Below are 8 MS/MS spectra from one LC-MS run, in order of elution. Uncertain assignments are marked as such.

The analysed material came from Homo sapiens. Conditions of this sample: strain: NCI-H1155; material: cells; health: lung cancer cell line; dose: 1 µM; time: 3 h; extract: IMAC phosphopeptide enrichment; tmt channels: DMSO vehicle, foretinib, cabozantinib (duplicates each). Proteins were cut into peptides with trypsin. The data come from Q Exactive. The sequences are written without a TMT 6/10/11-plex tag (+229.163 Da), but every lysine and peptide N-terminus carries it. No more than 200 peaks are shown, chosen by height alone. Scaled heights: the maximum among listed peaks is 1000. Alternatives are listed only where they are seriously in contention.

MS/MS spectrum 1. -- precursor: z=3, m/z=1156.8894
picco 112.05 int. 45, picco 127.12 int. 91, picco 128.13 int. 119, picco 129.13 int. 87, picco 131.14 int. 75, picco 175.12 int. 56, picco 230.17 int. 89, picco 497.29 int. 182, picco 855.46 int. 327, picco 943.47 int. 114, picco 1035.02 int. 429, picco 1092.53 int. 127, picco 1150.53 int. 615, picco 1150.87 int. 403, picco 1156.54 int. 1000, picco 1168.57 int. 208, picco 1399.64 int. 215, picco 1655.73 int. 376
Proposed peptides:
  QPREDGNEEDKENQGDETQGQQPPQR selected as M+1	very likely, 90%
Explained intensity: 46% | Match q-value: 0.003 | Residues whose order the peaks leave open: Q1-D5, G6-E9, K11-E12, N13-D16, E17-Q22, P23-Q25
Assigned peaks: reporter ion at 127.12, reporter ion at 128.13, reporter ion at 129.13, reporter ion at 131.14, y1 at 175.12, intact tag at 230.17, y4 at 497.29, b5 at 855.46, b12^2 at 943.47, y16^2 at 1035.02, y17^2 at 1092.53, y10 at 1168.57, b10 at 1399.64

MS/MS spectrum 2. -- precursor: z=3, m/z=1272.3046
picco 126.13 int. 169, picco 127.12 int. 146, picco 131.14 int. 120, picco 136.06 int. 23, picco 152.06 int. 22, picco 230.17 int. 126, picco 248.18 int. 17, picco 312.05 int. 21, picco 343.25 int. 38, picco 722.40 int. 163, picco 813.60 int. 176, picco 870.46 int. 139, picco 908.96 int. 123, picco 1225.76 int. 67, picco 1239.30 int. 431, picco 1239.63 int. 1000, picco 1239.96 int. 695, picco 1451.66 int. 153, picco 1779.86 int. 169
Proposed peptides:
  LLKPGEEPS(ph)EYTDEEDTKDHNKQD selected as M+1	toss-up, 60%
  LLKPGEEPSEYT(ph)DEEDTKDHNKQD selected as M+1	long shot, 15%
  LLKPGEEPSEY(ph)TDEEDTKDHNKQD selected as M+1	long shot, 10%
Assigned peaks (top candidate): reporter ion at 126.13, reporter ion at 127.12, reporter ion at 131.14, intact tag at 230.17, b1 at 343.25, y8^2 at 722.40, b3 at 813.60, y5 at 870.46, y11^2 at 908.96, b7 at 1225.76

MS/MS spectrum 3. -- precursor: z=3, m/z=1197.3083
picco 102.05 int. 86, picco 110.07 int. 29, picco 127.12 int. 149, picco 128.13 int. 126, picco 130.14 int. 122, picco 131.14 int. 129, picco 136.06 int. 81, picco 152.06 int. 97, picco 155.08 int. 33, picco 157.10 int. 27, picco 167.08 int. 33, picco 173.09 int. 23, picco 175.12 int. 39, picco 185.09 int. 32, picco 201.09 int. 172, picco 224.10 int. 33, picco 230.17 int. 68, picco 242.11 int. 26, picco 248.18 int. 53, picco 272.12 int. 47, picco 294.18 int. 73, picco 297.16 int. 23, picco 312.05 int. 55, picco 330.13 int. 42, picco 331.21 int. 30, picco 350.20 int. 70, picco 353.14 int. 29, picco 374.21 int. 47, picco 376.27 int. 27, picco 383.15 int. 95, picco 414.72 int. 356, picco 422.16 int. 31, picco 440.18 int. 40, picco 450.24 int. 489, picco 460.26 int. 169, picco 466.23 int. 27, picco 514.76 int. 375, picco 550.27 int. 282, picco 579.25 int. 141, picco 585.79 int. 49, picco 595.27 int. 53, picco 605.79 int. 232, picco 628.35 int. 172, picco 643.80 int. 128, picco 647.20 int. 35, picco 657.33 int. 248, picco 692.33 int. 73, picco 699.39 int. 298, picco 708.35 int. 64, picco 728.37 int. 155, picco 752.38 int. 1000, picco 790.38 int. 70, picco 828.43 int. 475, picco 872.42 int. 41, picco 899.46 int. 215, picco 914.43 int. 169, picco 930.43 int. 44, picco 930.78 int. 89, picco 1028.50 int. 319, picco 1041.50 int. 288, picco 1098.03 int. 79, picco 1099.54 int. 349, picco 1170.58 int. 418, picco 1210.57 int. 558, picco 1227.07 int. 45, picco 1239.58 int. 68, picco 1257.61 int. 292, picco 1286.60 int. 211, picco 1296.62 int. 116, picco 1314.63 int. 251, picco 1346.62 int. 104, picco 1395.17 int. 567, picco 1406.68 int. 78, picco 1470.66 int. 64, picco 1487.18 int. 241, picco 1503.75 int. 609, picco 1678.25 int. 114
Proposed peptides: no reliable match

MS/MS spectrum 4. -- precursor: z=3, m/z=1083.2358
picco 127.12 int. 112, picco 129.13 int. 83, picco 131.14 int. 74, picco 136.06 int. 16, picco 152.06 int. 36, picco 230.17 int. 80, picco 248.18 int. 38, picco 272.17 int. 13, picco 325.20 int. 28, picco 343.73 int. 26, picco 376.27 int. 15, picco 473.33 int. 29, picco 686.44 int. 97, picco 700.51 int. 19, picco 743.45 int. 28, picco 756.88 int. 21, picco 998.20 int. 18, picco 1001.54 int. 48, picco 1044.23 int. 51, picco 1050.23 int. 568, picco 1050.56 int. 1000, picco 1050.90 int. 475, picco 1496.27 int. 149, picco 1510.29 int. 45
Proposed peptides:
  LKFS(ph)DDEEEEEVVKDGRPK selected as M+2	very likely, 90%
Explained intensity: 20% | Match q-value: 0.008 | Residues whose order the peaks leave open: L1-K2, F3-D6, E11-D15, G16-R17
Assigned peaks: reporter ion at 127.12, reporter ion at 129.13, reporter ion at 131.14, intact tag at 230.17, y4^2 at 343.73, y1 at 376.27, y2 at 473.33, y4 at 686.44, b2 at 700.51, y9^2 at 743.45, y13^2 at 1001.54

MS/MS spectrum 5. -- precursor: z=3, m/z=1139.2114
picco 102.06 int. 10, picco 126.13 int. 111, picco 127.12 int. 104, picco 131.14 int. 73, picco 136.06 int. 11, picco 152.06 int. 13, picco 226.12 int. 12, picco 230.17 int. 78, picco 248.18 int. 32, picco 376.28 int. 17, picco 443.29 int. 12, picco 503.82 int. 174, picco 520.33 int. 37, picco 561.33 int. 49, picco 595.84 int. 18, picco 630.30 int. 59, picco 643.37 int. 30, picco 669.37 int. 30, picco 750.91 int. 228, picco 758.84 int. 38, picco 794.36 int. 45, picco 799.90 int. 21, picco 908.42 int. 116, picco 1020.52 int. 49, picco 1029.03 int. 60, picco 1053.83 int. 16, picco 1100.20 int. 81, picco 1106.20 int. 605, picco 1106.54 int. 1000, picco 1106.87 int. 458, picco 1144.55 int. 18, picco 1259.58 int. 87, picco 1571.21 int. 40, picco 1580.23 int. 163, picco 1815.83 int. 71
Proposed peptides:
  GRAEGEWEDQEALDYFS(ph)DKESGK selected as M+2	near certain, 99%
Explained intensity: 37% | Residues whose order the peaks leave open: G1-R2, A3-E4, G5-E8, Q10-E11, L13-D14, Y15-S17, K19-E20, S21-G22
Assigned peaks: immonium E at 102.06, reporter ion at 126.13, reporter ion at 127.12, reporter ion at 131.14, intact tag at 230.17, y1 at 376.28, b2 at 443.29, y5^2 at 503.82, y3 at 520.33, y6^2 at 561.33, y7-H3PO4^2 at 595.84, b9^2 at 630.30, b4 at 643.37, y8-H3PO4^2 at 669.37, y9-H3PO4^2 at 750.91, b11^2 at 758.84, b12^2 at 794.36, y9^2 at 799.90, b14^2 at 908.42, y14-H3PO4^2 at 1029.03, b8 at 1144.55, b9 at 1259.58, b14 at 1815.83

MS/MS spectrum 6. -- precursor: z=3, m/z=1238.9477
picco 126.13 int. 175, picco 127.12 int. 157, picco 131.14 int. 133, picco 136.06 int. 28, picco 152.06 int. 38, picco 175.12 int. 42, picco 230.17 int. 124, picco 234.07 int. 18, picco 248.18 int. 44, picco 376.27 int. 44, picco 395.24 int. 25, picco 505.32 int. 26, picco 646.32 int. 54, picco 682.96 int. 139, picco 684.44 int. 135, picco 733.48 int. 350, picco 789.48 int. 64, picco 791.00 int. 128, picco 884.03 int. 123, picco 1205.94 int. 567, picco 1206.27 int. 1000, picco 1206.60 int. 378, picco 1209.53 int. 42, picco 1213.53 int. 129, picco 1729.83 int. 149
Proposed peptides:
  SKDEEEDEES(ph)DDADDTPILKPVSLLR selected as M+2	very likely, 90%
Explained intensity: 40% | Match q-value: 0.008 | Residues whose order the peaks leave open: S1-D3, E4-D7, E8-D12, A13-D14, P17-K20, P21-L25
Assigned peaks: reporter ion at 126.13, reporter ion at 127.12, reporter ion at 131.14, y1 at 175.12, intact tag at 230.17, b3^2 at 395.24, b7^2 at 646.32, y10^2 at 682.96, y6 at 684.44, y11^2 at 733.48, b3 at 789.48, y12^2 at 791.00, y14^2 at 884.03

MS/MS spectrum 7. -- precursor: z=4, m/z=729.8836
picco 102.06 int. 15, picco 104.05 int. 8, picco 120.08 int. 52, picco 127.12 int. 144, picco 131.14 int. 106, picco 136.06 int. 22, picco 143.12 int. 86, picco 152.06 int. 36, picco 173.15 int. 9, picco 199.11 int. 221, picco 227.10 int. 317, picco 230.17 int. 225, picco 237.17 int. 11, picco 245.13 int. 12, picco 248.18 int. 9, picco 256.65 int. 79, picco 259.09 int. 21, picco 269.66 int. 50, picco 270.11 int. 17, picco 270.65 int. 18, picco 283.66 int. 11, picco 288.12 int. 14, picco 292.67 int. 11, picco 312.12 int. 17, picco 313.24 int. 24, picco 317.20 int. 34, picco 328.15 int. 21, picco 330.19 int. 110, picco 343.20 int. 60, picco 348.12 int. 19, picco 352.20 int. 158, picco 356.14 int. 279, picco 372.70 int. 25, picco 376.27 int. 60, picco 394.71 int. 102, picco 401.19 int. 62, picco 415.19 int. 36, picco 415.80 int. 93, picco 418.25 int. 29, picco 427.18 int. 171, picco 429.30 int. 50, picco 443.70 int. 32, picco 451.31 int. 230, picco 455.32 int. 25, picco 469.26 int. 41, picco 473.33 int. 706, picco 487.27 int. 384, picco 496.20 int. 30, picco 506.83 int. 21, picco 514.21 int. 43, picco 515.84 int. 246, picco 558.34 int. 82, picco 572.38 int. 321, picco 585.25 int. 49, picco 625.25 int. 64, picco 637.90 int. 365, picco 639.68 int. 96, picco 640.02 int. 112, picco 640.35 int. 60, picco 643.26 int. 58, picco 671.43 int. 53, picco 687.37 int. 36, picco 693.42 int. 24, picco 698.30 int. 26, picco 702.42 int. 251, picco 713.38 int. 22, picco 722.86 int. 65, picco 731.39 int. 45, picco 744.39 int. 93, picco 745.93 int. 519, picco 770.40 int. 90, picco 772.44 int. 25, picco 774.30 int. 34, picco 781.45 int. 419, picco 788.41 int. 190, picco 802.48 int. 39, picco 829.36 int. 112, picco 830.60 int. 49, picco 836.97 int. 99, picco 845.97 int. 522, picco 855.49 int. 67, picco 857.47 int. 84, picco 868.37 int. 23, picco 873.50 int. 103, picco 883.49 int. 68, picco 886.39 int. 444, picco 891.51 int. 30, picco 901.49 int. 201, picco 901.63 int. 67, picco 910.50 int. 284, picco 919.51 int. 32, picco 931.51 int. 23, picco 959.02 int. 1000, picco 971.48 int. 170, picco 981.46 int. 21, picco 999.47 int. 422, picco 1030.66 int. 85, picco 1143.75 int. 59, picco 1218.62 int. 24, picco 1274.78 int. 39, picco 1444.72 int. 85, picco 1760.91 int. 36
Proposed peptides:
  STS(ph)PFGIPEEASEMLEAKPK selected as M+1	near certain, 98%
Explained intensity: 82% | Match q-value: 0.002 | Residues whose order the peaks leave open: P4-F5
Assigned peaks: immonium E at 102.06, immonium M at 104.05, immonium F at 120.08, reporter ion at 127.12, reporter ion at 131.14, int PE-CO at 199.11, int PE at 227.10, intact tag at 230.17, y2^2 at 237.17, int ML at 245.13, int EE at 259.09, int EAS-H2O at 270.11, int EAS at 288.12, b1 at 317.20, int SEM at 348.12, int PEE at 356.14, y1 at 376.27, y3^2 at 415.80, b2 at 418.25, int PEEA at 427.18, int AK at 429.30, y4^2 at 451.31, y2-H2O at 455.32, y2 at 473.33, b3-H3PO4 at 487.27, y5-H2O^2 at 506.83, int PEEAS at 514.21, y5^2 at 515.84, int EAK at 558.34, y6^2 at 572.38, b3 at 585.25, y7^2 at 637.90, y13^3 at 639.68, y13^3 iso1 at 640.02, y13^3 iso2 at 640.35, int PEEASE at 643.26, int LEAK at 671.43, y8-H2O^2 at 693.42, y8^2 at 702.42, y9^2 at 745.93, y10-H2O^2 at 772.44, y10^2 at 781.45, b6-H3PO4 at 788.41, b5 at 829.36, y11-H2O^2 at 836.97, y11^2 at 845.97, b6-H2O at 868.37, b6 at 886.39, b7-H3PO4 at 901.49, y4 at 901.63, y12^2 at 910.50, y13^2 at 959.02, a7 at 971.48, b7-H2O at 981.46, b7 at 999.47, y5 at 1030.66, y6 at 1143.75, y7 at 1274.78

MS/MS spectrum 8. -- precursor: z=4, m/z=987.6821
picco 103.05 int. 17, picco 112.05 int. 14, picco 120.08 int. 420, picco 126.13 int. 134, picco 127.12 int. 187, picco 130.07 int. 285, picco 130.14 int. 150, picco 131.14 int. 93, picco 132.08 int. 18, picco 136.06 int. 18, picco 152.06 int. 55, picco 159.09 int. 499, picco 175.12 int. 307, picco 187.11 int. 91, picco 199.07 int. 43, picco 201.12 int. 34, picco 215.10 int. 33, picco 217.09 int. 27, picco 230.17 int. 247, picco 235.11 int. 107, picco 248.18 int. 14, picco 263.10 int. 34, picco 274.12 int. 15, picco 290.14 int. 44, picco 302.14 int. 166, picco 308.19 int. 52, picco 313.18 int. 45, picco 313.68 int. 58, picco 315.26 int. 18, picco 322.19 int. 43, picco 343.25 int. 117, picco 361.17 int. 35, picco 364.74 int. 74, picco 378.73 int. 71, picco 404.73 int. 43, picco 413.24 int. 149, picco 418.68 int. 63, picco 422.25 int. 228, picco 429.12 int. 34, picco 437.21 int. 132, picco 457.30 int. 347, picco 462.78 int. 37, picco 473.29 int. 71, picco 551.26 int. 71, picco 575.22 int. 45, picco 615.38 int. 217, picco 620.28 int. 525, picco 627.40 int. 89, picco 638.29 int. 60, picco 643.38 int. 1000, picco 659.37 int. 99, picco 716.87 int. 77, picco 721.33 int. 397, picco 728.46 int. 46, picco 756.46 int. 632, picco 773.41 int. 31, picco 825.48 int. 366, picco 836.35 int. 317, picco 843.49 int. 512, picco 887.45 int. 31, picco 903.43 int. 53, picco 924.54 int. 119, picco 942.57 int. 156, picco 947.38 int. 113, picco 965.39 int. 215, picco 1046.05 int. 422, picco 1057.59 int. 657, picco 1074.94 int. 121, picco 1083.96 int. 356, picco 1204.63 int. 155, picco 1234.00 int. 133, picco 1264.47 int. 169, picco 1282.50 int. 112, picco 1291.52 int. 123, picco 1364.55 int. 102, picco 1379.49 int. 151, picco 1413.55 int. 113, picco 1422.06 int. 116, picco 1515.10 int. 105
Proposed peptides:
  LNWLSVDFNNWKDWEDDSDEDM(ox)S(ph)NFDR selected as M+1	likely, 70%
  LNWLSVDFNNWKDWEDDS(ph)DEDM(ox)SNFDR selected as M+1	long shot, 30%
Assigned peaks (top candidate): immonium F at 120.08, reporter ion at 126.13, reporter ion at 127.12, reporter ion at 130.14, reporter ion at 131.14, immonium W at 159.09, y1 at 175.12, int SV at 187.11, int LS at 201.12, int VD at 215.10, intact tag at 230.17, int DF-CO at 235.11, int DF at 263.10, y2 at 290.14, int SVD at 302.14, a1 at 315.26, b1 at 343.25, y3 at 437.21, b2 at 457.30, int KD at 473.29, y4 at 551.26, a3 at 615.38, y5-H3PO4 at 620.28, b3 at 643.38, int WKD at 659.37, b4 at 756.46, int NWKD at 773.41, b5-H2O at 825.48, b5 at 843.49, b6-H2O at 924.54, b6 at 942.57, b13^2 at 1046.05, b7 at 1057.59